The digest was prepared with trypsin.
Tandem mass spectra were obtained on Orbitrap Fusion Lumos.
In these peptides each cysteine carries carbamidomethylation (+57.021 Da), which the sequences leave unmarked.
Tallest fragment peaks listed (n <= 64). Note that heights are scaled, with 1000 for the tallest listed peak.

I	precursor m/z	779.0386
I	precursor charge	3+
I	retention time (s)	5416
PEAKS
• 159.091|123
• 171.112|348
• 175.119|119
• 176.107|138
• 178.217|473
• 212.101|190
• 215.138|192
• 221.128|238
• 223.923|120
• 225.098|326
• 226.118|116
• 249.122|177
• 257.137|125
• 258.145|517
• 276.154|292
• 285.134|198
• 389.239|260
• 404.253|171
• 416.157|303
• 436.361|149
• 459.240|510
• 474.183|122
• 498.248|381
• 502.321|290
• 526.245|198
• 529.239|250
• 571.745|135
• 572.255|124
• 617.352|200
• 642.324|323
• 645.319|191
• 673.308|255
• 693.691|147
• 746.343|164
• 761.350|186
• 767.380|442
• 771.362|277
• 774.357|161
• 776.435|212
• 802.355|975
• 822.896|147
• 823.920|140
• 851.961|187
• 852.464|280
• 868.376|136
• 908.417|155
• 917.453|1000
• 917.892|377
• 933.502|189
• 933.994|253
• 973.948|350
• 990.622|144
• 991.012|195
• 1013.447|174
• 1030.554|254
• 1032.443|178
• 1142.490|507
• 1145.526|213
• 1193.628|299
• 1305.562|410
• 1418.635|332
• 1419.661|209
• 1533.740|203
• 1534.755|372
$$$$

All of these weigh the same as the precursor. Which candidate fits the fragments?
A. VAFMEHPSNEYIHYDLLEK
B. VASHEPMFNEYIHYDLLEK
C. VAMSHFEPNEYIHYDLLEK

C fits best. b and y ions that find a matching peak: 14 for A, 15 for B and 19 for C.

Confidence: 99%
Explained peaks: {"y2": 276.154, "y3": 389.239, "y4": 502.321, "y5": 617.352, "y7(2+)": 459.240, "y8": 1030.554, "y9": 1193.628, "y12": 1533.740, "y12(2+)": 767.380, "b2": 171.112, "b5": 526.245, "b6": 673.308, "b7": 802.355, "b9": 1013.447, "b10": 1142.490, "b10(2+)": 571.745, "b11": 1305.562, "b12": 1418.635, "b16(2+)": 973.948, "y2-18": 258.145, "y11-17": 1419.661, "y13-18(2+)": 822.896, "a5": 498.248, "a6": 645.319, "a7": 774.357, "int. PN": 212.101, "int. SH": 225.098, "int. HF-28": 257.137, "int. HF": 285.134, "int. HYD": 416.157, "int. IHYD": 529.239, "y12 isotope": 1534.755}